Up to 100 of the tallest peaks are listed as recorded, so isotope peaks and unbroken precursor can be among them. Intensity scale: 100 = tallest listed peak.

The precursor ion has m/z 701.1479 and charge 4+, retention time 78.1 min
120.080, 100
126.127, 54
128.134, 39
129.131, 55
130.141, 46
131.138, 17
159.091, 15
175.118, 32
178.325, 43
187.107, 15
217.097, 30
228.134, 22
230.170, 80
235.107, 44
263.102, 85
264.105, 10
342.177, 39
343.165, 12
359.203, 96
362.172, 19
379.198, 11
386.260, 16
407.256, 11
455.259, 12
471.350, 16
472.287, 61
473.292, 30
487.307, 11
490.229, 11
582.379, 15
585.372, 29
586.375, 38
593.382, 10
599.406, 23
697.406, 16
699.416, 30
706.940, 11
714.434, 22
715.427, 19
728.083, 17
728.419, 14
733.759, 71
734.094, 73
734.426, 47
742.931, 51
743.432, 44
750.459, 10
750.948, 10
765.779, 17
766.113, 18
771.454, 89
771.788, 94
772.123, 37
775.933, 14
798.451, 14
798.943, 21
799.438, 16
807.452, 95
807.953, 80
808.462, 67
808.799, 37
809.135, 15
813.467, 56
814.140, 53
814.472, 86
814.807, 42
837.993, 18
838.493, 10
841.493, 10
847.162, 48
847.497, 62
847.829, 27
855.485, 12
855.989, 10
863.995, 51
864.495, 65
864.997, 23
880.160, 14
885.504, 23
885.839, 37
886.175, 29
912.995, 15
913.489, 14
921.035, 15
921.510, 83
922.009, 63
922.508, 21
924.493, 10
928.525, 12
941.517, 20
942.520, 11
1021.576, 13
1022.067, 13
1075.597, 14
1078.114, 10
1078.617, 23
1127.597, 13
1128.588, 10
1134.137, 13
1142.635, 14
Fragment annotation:
y1	175.118
y3	359.203
y4	472.287
y5	585.372
y6	699.416
y8	941.517
y9	1127.597
y10^2+	742.931
y11^2+	807.452
y12^2+	863.995
y13^2+	921.510
y14^3+	733.759
y15^3+	771.454
y16^3+	814.140
y17^3+	847.162
y18^3+	885.504
b2	263.102
b3	362.172
b4	490.229
b7	1075.597
b10^2+	837.993
y3-NH3	342.177
y4-NH3	455.259
y4-NH3^2+	228.134
y8-NH3	924.493
y11-H2O^2+	798.451
y11-NH3^2+	798.943
y12-NH3^2+	855.485
y13-NH3^2+	912.995
a2	235.107
internal LK[TMT6plex]	471.350
internal K[TMT6plex]D	473.292
internal EK[TMT6plex]	487.307
internal LK[TMT6plex]D	586.375
internal QLK[TMT6plex]	599.406
internal QLK[TMT6plex]D	714.434
immonium F	120.080
immonium W	159.091
whole tag	230.170
reporter	126.127
reporter	128.134
reporter	129.131
reporter	130.141
reporter	131.138
b2 M+1	264.105
y14^3+ M+1	734.094
y14^3+ M+2	734.426
y10^2+ M+1	743.432
y15^3+ M+1	771.788
y15^3+ M+2	772.123
y11^2+ M+1	807.953
y11^2+ M+2	808.462
y16^3+ M+1	814.472
y16^3+ M+2	814.807
b10^2+ M+1	838.493
y17^3+ M+1	847.497
y17^3+ M+2	847.829
y12-NH3^2+ M+1	855.989
y12^2+ M+1	864.495
y12^2+ M+2	864.997
y18^3+ M+1	885.839
y18^3+ M+2	886.175
y13^2+ M+1	922.009
y13^2+ M+2	922.508
y8 M+1	942.520
Interpretation: FDVQLK[TMT6plex]DLEK[TMT6plex]WQNNLLPSR
P(correct): 0.99
Modified residues: a TMT 6/10/11-plex tag on K6 and a TMT 6/10/11-plex tag on K10; Explained intensity: 82%; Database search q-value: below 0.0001; Observed mass: 2800.562 Da; Order not shown by the fragments: Q12-N13, P17-S18

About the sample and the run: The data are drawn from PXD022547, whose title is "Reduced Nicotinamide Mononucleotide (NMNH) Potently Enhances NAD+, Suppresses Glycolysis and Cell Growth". Taxonomy: Homo sapiens. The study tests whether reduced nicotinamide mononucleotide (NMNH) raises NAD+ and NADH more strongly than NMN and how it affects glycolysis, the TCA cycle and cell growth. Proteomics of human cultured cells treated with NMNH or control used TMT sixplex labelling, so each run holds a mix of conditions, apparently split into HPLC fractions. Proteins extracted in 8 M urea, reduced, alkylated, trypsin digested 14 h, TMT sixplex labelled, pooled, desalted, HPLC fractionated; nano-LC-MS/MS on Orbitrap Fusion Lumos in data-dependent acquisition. Sample details: material: cultured cells. The proteins underwent trypsin digestion. Spectra from Orbitrap Fusion Lumos, fragmentation method HCD.